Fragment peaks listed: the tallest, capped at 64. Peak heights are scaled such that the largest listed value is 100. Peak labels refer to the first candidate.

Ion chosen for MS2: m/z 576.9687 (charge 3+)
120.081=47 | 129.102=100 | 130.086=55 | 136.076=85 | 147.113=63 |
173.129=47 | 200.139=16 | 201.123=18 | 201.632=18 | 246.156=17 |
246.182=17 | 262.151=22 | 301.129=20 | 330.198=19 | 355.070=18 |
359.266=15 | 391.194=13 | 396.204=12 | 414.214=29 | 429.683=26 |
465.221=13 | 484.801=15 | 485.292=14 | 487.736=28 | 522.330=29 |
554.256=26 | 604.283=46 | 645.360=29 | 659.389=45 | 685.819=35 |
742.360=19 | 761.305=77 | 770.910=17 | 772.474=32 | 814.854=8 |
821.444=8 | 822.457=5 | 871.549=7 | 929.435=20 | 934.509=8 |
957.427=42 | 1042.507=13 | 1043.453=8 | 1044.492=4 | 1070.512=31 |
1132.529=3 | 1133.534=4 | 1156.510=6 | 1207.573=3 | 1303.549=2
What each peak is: y(1)-H2O = 129.102 | y(1)-NH3 = 130.086 | Imm-Y = 136.076 | y(1) = 147.113 | y(2) = 246.182 | int(HY) = 301.129 | y(5)²⁺ = 330.198 | y(3) = 359.266 | int(IHY) = 414.214 | b(8)²⁺ = 429.683 | y(8)²⁺ = 484.801 | y(4) = 522.330 | b(11)²⁺ = 604.283 | y(5) = 659.389 | b(12)²⁺ = 685.819 | b(13)²⁺ = 742.360 | b(7) = 761.305 | y(13)²⁺ = 770.910 | y(6) = 772.474 | y(7) = 871.549 | a(9) = 929.435 | b(9) = 957.427 | b(10) = 1070.512 | b(11) = 1207.573
Match: STDDRGEPVIHYLVK
Confidence: 99%
Monoisotopic mass: 1727.8842 Da | Intensity explained: 67% | Cleavages seen: 9 of 14 | From protein: Chromodomain-helicase-DNA-binding protein 7 (Chd7, A2AJK6) | Species: Mus musculus | Measured neutral mass: 1727.884 Da | Stretches of unproven order: S1-T2, D3-E7

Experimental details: Derived from Mus musculus. The sample: material: nuclear extract; extract: GFP-trap immunoprecipitate. The proteins underwent trypsin digestion. MS instrument: Q Exactive HF-X | fragmentation: HCD.